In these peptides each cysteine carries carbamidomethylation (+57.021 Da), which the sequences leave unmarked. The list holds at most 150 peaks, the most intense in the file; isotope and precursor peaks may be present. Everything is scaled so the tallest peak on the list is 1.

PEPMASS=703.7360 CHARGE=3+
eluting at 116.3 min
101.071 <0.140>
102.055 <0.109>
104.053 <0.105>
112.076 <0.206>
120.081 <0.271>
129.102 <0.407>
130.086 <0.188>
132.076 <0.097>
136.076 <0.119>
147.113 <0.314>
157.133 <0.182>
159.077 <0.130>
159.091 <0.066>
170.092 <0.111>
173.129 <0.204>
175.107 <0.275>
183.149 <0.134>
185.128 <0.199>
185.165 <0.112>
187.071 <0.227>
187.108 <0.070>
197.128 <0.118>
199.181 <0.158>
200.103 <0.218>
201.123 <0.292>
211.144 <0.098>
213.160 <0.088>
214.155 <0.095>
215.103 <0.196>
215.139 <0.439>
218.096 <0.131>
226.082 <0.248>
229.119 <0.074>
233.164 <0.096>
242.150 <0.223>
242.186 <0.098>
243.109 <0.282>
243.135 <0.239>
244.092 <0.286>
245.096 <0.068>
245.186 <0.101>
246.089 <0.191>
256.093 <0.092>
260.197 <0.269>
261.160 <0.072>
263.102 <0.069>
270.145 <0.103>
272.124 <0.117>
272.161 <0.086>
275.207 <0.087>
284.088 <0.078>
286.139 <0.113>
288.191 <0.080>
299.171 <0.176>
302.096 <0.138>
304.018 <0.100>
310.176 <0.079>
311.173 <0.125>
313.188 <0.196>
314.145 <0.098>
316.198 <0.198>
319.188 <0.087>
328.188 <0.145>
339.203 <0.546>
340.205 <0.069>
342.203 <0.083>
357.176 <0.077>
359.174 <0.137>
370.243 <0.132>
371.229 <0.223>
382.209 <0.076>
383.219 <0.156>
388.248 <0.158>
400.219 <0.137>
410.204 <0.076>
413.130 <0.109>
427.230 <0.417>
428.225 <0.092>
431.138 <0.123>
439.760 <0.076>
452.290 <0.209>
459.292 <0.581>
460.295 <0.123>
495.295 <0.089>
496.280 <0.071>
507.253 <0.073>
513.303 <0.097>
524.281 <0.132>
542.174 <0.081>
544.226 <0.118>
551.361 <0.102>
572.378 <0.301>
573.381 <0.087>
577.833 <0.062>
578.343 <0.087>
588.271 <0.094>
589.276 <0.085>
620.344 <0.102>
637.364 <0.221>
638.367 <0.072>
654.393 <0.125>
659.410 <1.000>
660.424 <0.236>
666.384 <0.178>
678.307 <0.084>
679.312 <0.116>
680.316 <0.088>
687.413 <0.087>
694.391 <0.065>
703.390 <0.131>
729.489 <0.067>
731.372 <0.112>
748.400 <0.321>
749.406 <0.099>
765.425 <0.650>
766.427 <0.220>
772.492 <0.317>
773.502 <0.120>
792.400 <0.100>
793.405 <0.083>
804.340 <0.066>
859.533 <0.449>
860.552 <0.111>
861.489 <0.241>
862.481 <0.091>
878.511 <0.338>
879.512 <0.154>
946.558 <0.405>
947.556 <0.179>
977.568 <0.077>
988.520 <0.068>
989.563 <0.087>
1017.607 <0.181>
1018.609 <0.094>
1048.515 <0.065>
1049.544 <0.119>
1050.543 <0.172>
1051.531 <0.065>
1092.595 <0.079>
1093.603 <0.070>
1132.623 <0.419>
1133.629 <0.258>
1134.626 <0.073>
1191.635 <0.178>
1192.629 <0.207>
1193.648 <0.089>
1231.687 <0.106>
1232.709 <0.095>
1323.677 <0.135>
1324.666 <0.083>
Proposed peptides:
  LANQPLQIVDASSLSIAQLK (99%)
Modifications: none
Precursor error: +1.0 ppm
Explained intensity: 49%
Bond coverage: 17 of 19
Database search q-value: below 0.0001
Protein: Replicative DNA helicase (dnaB, A0AAI8MMQ0)
Taxon: Helicobacter cinaedi
Stretches of unproven order: L1-A2, A17-Q18
Ion assignments:
- immonium Q, 101.07
- y1-H2O, 129.10
- y1-NH3, 130.09
- y1, 147.11
- a2, 157.13
- b2, 185.13
- y2-H2O, 242.19
- y2, 260.20
- int. SIA, 272.16
- int. VDA, 286.14
- b3, 299.17
- int. IAQ, 313.19
- int. ANQ, 314.15
- int. IVD, 328.19
- int. QPL, 339.20
- int. QPL iso1, 340.21
- y3-H2O, 370.24
- y3-NH3, 371.23
- int. SIAQ, 400.22
- b4-NH3, 410.20
- b4, 427.23
- int. PLQI, 452.29
- y4, 459.29
- y4 iso1, 460.30
- b5-NH3, 507.25
- b5, 524.28
- y5, 572.38
- y5 iso1, 573.38
- b6-NH3, 620.34
- b6, 637.36
- b6 iso1, 638.37
- y6, 659.41
- int. PLQIVD, 666.38
- b7-NH3, 748.40
- b7-NH3 iso1, 749.41
- b7, 765.43
- b7 iso1, 766.43
- y7, 772.49
- y7 iso1, 773.50
- y8, 859.53
- b8-NH3, 861.49
- b8, 878.51
- b8 iso1, 879.51
- y9, 946.56
- y9 iso1, 947.56
- b9, 977.57
- y19-H2O²⁺, 989.56
- b10, 1092.60
- b10 iso1, 1093.60
- y11, 1132.62
- y11 iso1, 1133.63
- y11 iso2, 1134.63
- y12, 1231.69

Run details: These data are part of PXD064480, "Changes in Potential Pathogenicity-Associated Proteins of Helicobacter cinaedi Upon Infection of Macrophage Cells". Source species: Helicobacter cinaedi CCUG 18818 = ATCC BAA-847. For digestion, trypsin was used. For these measurements the instrument was Q Exactive HF.